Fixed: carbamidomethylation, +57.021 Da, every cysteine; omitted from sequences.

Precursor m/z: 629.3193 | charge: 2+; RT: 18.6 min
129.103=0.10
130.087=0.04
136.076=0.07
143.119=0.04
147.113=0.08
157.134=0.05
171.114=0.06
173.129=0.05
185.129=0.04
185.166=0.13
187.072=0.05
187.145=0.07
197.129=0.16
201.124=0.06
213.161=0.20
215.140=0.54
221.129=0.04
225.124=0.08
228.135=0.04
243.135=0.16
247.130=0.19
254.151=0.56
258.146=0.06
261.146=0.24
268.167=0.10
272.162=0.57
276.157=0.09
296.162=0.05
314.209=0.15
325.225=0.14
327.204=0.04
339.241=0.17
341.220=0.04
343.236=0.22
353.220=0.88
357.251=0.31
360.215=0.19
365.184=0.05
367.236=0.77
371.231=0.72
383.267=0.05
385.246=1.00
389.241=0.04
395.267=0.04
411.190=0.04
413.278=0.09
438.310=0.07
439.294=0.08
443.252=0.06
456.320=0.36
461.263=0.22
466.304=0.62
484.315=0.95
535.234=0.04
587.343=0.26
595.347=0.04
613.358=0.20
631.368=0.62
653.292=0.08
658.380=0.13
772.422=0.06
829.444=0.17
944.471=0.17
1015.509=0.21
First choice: ELADGNAPTIEK
Certainty: 0.99
Modifications: none
Mass error: -0.6 ppm
Cleavages seen: 9 of 11
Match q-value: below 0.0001
Measured neutral mass: 1256.624 Da
Order not fixed by the main ion series: E1-L2, P8-T9
Assignments: {"y1": 147.113, "y2": 276.157, "y3": 389.241, "y5": 587.343, "y6": 658.380, "y7": 772.422, "y8": 829.444, "y9": 944.471, "y10": 1015.509, "b2": 243.135, "y1-H2O": 129.103, "y1-NH3": 130.087, "y2-H2O": 258.146, "y3-H2O": 371.231, "b2-H2O": 225.124, "b3-H2O": 296.162, "b4-H2O": 411.190, "b7-H2O": 653.292, "a2": 215.140}

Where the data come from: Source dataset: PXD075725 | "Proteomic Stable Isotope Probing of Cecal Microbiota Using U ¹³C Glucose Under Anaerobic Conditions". Proteins extracted from anaerobic cultures, FASP trypsin digestion (30 kDa filters), desalted; 1 µg peptides on XSelect CSH C18 nanoLC, 90 min gradient, Orbitrap Fusion DDA, HCD MS2 at 30,000 resolution, 5 m/z isolation window. The digestion used trypsin. The instrument was Orbitrap Fusion Lumos, and the fragmentation method was HCD.